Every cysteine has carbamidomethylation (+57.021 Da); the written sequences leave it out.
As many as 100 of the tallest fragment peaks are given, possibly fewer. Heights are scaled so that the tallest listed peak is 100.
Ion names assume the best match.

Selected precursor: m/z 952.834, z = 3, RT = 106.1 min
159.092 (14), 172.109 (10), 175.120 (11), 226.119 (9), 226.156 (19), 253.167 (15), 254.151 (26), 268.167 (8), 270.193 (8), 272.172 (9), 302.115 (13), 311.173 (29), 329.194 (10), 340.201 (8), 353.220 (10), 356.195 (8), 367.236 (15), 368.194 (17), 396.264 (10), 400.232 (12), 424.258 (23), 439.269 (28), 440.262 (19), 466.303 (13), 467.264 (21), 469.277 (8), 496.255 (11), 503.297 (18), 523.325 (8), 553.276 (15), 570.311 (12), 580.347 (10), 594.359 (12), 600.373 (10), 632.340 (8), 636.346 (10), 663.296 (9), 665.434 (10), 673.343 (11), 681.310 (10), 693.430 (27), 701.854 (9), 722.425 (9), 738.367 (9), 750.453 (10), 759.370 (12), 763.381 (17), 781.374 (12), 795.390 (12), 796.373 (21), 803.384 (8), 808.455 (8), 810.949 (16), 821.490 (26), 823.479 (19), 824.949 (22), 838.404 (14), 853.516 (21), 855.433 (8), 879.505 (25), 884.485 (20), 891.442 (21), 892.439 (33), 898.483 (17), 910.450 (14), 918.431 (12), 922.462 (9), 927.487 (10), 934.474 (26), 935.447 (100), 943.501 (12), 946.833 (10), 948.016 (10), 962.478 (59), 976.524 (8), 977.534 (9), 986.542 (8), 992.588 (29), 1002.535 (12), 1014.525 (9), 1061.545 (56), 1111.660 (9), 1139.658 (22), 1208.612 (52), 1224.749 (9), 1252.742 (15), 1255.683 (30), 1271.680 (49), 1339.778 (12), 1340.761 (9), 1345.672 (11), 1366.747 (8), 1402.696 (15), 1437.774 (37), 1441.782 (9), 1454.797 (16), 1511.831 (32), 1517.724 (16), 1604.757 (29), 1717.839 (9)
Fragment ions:
  175.120 y1 +R
  503.297 y5
  632.340 y6 +E
  763.381 y7 +M
  891.442 y8 +Q
  962.478 y9 +A
  1061.545 y10 +V
  1208.612 y11 +F
  1345.672 y12 +H
  673.343 y12^2
  1402.696 y13 +G
  701.854 y13^2
  1517.724 y14 +N[Deamidated]
  759.370 y14^2
  1604.757 y15 +S
  1717.839 y16 +L
  270.193 b2 +LR
  879.505 b9
  440.262 b9^2
  992.588 b10 +L
  1139.658 b11 +F
  1252.742 b12 +L
  1339.778 b13 +S
  1454.797 b14 +N[Deamidated]
  1511.831 b15 +G
  824.949 b16^2 +H
  898.483 b17^2 +F
  948.016 b18^2 +V
  253.167 b2-17
  1437.774 b14-17
  1111.660 a11
  1224.749 a12
  946.833 precursor-18^3
Proposed peptide: LRPGSPSLALFLSN[Deamidated]GHFVAQMEGLGTR
Confidence: 99%
Close rivals: -
Modified residues: deamidation on N14
Formula: C127H202N36O37S
Share of listed intensity explained: 39%
Bonds covered: 16 of 26
Protein's organism: Homo sapiens
Precursor neutral mass: 2855.480 Da

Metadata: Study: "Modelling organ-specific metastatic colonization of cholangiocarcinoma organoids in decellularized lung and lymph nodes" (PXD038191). The sample under study is from Homo sapiens. Conditions of this sample: material: decellularized lung tissue. Peptides were produced with trypsin as the protease. MS instrument: Orbitrap Fusion Lumos | fragmentation: HCD.